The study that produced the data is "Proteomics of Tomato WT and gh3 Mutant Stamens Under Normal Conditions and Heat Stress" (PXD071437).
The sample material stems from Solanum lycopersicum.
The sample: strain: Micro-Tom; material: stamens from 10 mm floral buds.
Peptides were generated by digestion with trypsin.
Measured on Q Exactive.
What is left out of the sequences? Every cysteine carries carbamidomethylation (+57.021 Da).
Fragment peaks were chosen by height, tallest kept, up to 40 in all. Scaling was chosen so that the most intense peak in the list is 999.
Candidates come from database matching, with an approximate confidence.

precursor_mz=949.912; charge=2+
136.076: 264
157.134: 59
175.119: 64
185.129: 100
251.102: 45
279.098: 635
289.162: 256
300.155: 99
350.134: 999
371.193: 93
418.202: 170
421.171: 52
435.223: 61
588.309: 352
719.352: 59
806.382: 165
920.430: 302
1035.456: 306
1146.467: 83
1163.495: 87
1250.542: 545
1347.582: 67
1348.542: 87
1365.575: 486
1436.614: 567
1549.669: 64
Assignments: {"y1 +R": 175.119, "y2 +N": 289.162, "y3 +E": 418.202, "y5 +GL": 588.309, "y6 +M": 719.352, "y7 +S": 806.382, "y8 +N": 920.430, "y9 +D": 1035.456, "y10 +Q": 1163.495, "y11 +S": 1250.542, "y12 +D": 1365.575, "y13 +A": 1436.614, "y14 +L": 1549.669, "b2 +YD": 279.098, "b3 +A": 350.134, "y10-NH3": 1146.467, "y12-NH3": 1348.542, "a2": 251.102, "int(AL-CO)": 157.134, "int(AL)": 185.129, "int(DAL)": 300.155, "int(DALA)": 371.193, "Y immonium": 136.076}
Proposed sequence: YDALADSQDNSMGLENR
Probability correct: 0.99
Also possible: none in contention
Modifications: none | Molecular formula: C76H119N23O32S | Monoisotopic mass: 1897.8112 Da | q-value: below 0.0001 | Observed mass: 1897.809 Da